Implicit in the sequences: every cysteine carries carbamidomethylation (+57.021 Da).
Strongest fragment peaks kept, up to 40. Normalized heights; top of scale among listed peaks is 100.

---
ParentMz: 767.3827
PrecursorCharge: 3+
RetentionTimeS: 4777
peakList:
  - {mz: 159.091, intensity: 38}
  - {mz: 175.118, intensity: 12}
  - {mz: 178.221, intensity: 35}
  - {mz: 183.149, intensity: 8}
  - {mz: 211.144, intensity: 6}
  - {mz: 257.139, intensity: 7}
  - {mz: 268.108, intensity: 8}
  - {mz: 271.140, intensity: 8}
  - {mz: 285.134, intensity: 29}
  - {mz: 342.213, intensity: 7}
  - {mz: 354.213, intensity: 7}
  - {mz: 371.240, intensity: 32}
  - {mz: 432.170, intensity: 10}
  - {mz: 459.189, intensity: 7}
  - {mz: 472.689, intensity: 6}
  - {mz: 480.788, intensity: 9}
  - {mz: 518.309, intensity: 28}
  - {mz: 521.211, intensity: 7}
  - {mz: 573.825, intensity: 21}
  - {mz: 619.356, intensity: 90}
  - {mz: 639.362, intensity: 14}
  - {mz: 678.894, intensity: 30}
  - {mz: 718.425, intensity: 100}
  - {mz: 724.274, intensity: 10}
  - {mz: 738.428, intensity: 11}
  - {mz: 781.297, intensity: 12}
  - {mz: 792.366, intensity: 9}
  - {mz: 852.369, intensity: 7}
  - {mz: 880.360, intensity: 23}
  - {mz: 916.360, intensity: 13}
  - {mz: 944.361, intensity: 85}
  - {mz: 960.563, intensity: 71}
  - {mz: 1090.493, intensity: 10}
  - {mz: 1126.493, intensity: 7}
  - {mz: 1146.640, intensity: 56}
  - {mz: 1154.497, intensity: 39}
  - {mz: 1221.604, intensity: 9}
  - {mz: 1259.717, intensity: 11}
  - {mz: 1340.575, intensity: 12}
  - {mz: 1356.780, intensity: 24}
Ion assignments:
y1: 175.118
y3: 371.240
y4: 518.309
y5: 619.356
y6: 718.425
y7: 960.563
y7^2: 480.788
y8: 1146.640
y8^2: 573.825
y9: 1259.717
y10: 1356.780
y10^2: 678.894
b2: 285.134
b3: 432.170
b5: 724.274
b6: 781.297
b7: 944.361
b7^2: 472.689
b8^2: 521.211
b9: 1154.497
b10: 1340.575
y3-NH3: 354.213
b7-CH4SO: 880.360
b9-CH4SO: 1090.493
a2: 257.139
a7: 916.360
int(PL-CO): 183.149
int(PL): 211.144
int(K(gg)V): 342.213
int(PLWK(gg)): 639.362
int(PLWK(gg)V): 738.428
immonium W: 159.091
Match: FHM(ox)YEGYPLWK(gg)VTFPVR (99%)
Modifications: oxidation on M3 and a diglycine remnant of ubiquitin on K11; Precursor error: +0.6 ppm; Share of listed intensity explained: 90%; Bonds covered: 13 of 16; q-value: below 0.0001; Organism: Homo sapiens; Measured neutral mass: 2299.126 Da

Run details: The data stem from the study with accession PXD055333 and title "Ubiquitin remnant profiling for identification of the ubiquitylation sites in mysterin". Sample: Homo sapiens. Sample details: strain: HEK293T; material: cells; genotype: mysterin wild type overexpression; extract: K-ε-GG ubiquitin remnant peptide enrichment. Proteins were cut into peptides with trypsin. Spectra were recorded on Orbitrap Fusion Lumos using HCD fragmentation.